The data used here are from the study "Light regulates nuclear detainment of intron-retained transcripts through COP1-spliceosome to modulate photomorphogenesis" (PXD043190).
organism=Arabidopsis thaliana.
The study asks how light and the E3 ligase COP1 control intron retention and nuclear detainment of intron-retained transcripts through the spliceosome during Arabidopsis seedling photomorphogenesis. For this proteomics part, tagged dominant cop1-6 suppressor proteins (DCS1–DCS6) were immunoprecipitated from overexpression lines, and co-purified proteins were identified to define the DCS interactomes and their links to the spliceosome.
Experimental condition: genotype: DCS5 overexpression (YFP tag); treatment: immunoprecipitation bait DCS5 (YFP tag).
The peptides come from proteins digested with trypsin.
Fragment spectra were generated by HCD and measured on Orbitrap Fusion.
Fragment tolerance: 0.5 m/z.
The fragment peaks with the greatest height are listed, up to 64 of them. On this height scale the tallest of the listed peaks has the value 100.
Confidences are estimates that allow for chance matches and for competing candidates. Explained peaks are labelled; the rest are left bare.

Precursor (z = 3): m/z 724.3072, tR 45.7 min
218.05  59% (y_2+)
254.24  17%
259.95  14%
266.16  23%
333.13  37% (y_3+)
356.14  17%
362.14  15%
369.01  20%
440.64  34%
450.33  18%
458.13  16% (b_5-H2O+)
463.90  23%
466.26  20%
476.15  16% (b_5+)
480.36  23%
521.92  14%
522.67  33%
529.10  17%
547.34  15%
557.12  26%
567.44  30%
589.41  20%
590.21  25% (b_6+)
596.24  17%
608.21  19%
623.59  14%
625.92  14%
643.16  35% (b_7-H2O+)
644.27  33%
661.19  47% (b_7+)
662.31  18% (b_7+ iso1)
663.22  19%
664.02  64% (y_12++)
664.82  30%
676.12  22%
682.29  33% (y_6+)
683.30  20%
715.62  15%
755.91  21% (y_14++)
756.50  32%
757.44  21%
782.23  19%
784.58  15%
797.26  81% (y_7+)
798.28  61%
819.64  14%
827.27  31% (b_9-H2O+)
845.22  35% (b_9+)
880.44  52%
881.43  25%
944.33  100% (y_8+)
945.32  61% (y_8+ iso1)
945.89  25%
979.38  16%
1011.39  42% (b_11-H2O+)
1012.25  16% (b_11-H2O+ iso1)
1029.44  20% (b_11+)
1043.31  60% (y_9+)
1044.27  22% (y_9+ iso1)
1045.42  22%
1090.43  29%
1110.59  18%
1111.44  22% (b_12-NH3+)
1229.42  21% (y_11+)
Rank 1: SSGDENAPSPSVVM(+15.99)DSDFDAK
Posterior probability: 0.99
Mods: oxidation on M14
Chemical formula: C88H135N23O39S
Matched intensity: 49%
Backbone bonds with an ion: 12 of 20
Specificity: one end was not made by the enzyme